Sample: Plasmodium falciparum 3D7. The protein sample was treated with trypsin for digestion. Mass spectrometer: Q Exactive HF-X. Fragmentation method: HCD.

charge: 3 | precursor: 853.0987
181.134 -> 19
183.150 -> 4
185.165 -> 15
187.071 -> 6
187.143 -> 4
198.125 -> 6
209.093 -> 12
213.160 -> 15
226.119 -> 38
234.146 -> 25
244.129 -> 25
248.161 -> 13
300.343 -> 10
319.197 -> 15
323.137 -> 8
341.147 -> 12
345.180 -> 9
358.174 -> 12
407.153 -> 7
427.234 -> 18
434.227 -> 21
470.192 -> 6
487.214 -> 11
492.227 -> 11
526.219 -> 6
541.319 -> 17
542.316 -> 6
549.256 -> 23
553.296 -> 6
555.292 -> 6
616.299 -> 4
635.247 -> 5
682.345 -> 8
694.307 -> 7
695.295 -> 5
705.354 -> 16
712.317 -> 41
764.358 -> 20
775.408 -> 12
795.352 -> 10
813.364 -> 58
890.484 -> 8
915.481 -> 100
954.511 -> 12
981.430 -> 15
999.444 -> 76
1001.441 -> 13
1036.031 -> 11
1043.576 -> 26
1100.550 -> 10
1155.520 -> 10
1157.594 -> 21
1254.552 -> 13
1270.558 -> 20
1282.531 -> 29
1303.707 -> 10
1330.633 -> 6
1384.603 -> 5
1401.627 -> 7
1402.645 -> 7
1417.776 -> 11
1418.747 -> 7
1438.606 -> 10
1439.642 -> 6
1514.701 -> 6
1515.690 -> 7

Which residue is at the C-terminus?
K, that is, lysine.

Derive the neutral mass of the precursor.
Applying (m/z − 1.00728) × 3 yields 2556.274 Da.

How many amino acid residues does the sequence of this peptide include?
Its length is 21 residues.

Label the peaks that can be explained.
| m/z | ion |
|---|---|
| 226.12 | b(2)-H2O |
| 234.15 | y(2) |
| 244.13 | b(2) |
| 341.15 | b(3)-NH3 |
| 345.18 | y(3)-H2O |
| 358.17 | b(3) |
| 407.15 | int(NEY) |
| 470.19 | b(4)-NH3 |
| 487.21 | b(4) |
| 492.23 | y(4) |
| 553.30 | int(PINVE) |
| 682.35 | int(PINVEE) |
| 705.35 | y(6) |
| 915.48 | y(8) |
| 954.51 | y(16)²⁺ |
| 1036.03 | y(17)²⁺ |
| 1043.58 | y(9) |
| 1100.55 | y(18)²⁺ |
| 1157.59 | y(19)²⁺ |
| 1254.55 | b(10) |
| 1303.71 | y(11) |
| 1384.60 | b(11)-NH3 |
| 1401.63 | b(11) |
| 1417.78 | y(12) |
| 1514.70 | b(12) |

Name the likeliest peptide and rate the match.
DKNEYEFTLNFLKPINVEESK (confidence 0.99)

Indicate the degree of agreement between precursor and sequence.
Theory gives m/z 853.0989; the error is then -0.2 ppm.